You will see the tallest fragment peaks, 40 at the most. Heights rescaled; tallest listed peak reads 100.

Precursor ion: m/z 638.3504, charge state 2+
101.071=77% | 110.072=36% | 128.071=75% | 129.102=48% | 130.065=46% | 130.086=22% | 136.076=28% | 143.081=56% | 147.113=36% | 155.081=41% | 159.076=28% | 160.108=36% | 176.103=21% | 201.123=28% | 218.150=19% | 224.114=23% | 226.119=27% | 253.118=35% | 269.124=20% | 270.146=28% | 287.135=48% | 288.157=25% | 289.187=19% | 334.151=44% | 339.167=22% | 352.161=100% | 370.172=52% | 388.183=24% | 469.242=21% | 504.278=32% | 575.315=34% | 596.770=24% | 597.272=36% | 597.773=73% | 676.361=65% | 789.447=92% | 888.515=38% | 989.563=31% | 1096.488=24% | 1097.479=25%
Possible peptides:
- TGQTVLTAGSAAAK 99%
Theoretical neutral mass: 1274.6830 Da; Precursor mass error: +2.5 ppm; Observed mass: 1274.686 Da; Order not shown by the fragments: T1-G2, G9-A11
Labelled peaks: y1 (147.113), y2 (218.150), y3 (289.187), y6 (504.278), y7 (575.315), y8 (676.361), y9 (789.447), y10 (888.515), y11 (989.563), b2 (159.076), b3 (287.135), b4 (388.183), y1-H2O (129.102), y1-NH3 (130.086), y2-NH3 (201.123), b3-H2O (269.124), b4-H2O (370.172), b5-H2O (469.242), internal AA (143.081), imm(Q) (101.071)

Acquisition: The analysed material came from Drosophila melanogaster. The proteins had been digested by trypsin. The spectra come from Q Exactive, and fragmentation was by HCD.